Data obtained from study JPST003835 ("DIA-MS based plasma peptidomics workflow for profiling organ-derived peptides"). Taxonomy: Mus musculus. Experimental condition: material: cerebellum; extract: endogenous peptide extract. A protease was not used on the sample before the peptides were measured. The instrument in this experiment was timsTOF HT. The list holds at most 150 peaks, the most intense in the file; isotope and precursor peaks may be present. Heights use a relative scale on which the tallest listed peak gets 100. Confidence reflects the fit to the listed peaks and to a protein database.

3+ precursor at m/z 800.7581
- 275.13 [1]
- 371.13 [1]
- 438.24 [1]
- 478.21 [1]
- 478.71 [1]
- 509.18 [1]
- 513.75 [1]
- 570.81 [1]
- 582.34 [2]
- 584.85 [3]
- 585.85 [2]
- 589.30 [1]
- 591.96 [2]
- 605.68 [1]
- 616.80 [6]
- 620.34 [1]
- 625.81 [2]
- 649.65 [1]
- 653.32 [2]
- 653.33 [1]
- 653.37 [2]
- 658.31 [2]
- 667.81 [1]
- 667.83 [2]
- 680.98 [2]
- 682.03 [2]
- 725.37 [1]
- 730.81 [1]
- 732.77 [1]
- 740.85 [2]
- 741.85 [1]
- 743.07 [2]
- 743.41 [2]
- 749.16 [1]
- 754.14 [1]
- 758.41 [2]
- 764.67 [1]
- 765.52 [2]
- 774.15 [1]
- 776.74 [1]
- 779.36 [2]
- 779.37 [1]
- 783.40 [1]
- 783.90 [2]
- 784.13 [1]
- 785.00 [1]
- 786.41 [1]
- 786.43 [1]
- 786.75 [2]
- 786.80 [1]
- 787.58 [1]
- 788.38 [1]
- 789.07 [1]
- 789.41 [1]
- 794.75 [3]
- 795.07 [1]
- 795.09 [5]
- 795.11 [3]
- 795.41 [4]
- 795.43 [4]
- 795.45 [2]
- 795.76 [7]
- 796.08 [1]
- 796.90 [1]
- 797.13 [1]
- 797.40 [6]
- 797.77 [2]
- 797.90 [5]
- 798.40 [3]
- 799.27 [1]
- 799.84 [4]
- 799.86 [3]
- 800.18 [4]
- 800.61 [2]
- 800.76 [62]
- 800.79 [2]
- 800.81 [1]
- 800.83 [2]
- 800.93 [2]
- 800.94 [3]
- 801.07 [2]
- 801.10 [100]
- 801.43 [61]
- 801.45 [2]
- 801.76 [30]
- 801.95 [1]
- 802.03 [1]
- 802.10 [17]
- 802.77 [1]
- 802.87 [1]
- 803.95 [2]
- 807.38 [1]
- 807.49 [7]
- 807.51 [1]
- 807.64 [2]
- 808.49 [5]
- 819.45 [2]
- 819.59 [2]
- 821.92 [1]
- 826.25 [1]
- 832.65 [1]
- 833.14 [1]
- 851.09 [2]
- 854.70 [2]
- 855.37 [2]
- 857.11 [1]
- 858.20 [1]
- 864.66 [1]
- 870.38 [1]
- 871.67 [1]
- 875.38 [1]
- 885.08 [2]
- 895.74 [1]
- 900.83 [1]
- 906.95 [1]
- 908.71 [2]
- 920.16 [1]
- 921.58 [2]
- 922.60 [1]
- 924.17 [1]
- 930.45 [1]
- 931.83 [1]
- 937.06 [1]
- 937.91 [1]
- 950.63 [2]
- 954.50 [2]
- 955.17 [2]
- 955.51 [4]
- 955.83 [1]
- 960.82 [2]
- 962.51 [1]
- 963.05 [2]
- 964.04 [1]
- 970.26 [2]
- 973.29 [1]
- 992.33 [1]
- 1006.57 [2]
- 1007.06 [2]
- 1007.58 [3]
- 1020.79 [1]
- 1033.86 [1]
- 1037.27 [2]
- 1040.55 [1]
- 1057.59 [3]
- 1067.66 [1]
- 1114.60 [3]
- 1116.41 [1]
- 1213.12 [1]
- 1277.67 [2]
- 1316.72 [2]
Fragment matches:
  582.34 y4
  807.49 y6
  1067.66 y8
  584.85 y9++
  653.37 y10++
  963.05 y15++
  1006.57 y16++
  616.80 b10++
  740.85 b12++
  797.40 b13++
  371.13 b3-H2O
  658.31 b11-H2O++
  788.38 b13-H2O++
  794.75 prec-H2O+++
  800.76 prec+++
  795.09 prec-H2O+++ M+1
  795.43 prec-H2O+++ M+2
  795.76 prec-H2O+++ M+3
  797.90 b13++ M+1
  798.40 b13++ M+2
  808.49 y6 M+1
  1007.06 y16++ M+1
Best match: (+42.01)-MNTSFTRKSHTFLPKLFFR
Match confidence: probable
Chemical formula: C112H170N30O27S; Calculated monoisotopic mass: 2399.2572 Da; Precursor mass error: -2.0 ppm; Share of listed intensity explained: 24%; Bond coverage: 8 of 18; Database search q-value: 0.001; Source protein: 2',3'-cyclic-nucleotide 3'-phosphodiesterase (Cnp, P16330); Protein positions: 1-19; Order not fixed by the main ion series: M1-T3, F5-S9, P14-K15, L16-R19